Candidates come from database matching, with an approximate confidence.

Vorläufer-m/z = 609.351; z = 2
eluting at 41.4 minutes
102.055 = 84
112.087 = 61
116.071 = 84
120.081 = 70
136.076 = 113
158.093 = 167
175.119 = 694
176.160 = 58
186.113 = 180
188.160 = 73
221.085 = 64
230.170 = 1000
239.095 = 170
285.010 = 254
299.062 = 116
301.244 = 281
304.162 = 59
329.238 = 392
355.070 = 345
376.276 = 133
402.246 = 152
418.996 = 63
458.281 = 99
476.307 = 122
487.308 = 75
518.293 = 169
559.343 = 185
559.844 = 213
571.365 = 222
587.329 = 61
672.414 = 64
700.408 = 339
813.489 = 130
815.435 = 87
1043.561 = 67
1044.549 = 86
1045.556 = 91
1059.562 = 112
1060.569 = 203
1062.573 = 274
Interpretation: [TMT6plex]-IK[Succinyl]ELTER
Match confidence: 90%
Modifications: a TMT 6/10/11-plex tag on the N-terminus and succinylation on K2; Bonds covered: 5 of 6; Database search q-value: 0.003; Protein: Myosin-4 (Myh4, Q5SX39); Taxon: Mus musculus; Measured neutral mass: 1216.687 Da; Residues whose order the peaks leave open: I1-K2
Ion assignments: 102.055 imm. E; 112.087 imm. R-NH3; 158.093 y1-NH3; 175.119 y1; 230.170 whole tag; 304.162 y2; 518.293 y4; 571.365 b2; 672.414 a3; 700.408 b3; 813.489 b4

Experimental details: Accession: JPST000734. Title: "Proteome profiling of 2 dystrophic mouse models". Biological source: Mus musculus. Sample details: strain: C57BL/6 background; material: tibialis anterior muscle; health: mixed: healthy and Duchenne muscular dystrophy models; time: 80 weeks of age; multiplexed genotypes: wild type, mdx, mdx52 (3 mice each); fraction: IEF fraction 15. Digestion enzyme: trypsin. Instrument: Q Exactive, HCD.